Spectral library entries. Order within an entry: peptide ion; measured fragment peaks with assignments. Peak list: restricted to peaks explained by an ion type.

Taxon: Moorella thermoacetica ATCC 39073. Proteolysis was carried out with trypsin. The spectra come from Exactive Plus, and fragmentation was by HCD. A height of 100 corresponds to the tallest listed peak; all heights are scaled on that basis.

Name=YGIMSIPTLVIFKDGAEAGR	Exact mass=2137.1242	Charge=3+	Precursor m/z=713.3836
Ion m/z | Rel. Int. | label
----- | ----- | -----
171.112 | 7 | internal-GI
173.127 | 11 | internal-SI-CO
175.118 | 21 | y1
181.096 | 10 | internal-PT-H2O
185.164 | 5 | internal-LV-CO
193.096 | 5 | a2
199.107 | 9 | internal-PT
201.121 | 7 | internal-SI
213.158 | 5 | internal-LV
215.138 | 5 | internal-TL
219.078 | 6 | internal-MS
221.091 | 33 | b2
294.180 | 18 | internal-IPT-H2O
303.176 | 9 | y3
312.190 | 19 | internal-IPT
314.151 | 10 | internal-IMS-H2O
332.162 | 4 | internal-IMS
334.174 | 29 | b3
411.258 | 26 | internal-PTLV
475.736 | 4 | y9²⁺
524.341 | 10 | internal-PTLVI
532.278 | 5 | y10²⁺
560.277 | 33 | y6
581.811 | 5 | y11²⁺
638.357 | 8 | y12²⁺
675.302 | 27 | y7
688.872 | 5 | y13²⁺
728.395 | 7 | y14-H2O²⁺
737.402 | 100 | y14²⁺
793.945 | 8 | y15²⁺
794.446 | 10 | y15²⁺+i
803.395 | 24 | y8
837.466 | 13 | y16²⁺
902.984 | 11 | y17²⁺
950.463 | 45 | y9
1063.547 | 48 | y10
1162.613 | 24 | y11
1275.689 | 7 | y12
1376.750 | 5 | y13
1377.748 | 5 | y13+i
1473.798 | 28 | y14
END
Confidence in the match: 99%

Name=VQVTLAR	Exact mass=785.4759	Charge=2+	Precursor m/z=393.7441
Ion m/z | Rel. Int. | label
----- | ----- | -----
72.081 | 100 | immonium V
74.061 | 5 | immonium T
84.045 | 8 | immonium Q-NH3
86.097 | 34 | immonium L/I
101.071 | 4 | immonium Q
112.087 | 2 | immonium R-NH3
158.092 | 2 | y1-NH3
173.128 | 9 | internal-VT-CO
175.119 | 19 | y1
183.113 | 4 | internal-VT-H2O
187.144 | 3 | internal-TL-CO
200.139 | 4 | a2
201.123 | 5 | internal-VT
211.107 | 10 | b2-NH3
215.138 | 3 | internal-TL
228.134 | 21 | b2
229.132 | 3 | y2-NH3
246.155 | 5 | y2
271.177 | 2 | y5-H2O²⁺
335.205 | 10 | y6-H2O²⁺
359.240 | 3 | y3
460.286 | 15 | y4
559.355 | 31 | y5
670.386 | 4 | y6-NH3
687.413 | 4 | y6
END
Confidence in the match: 99%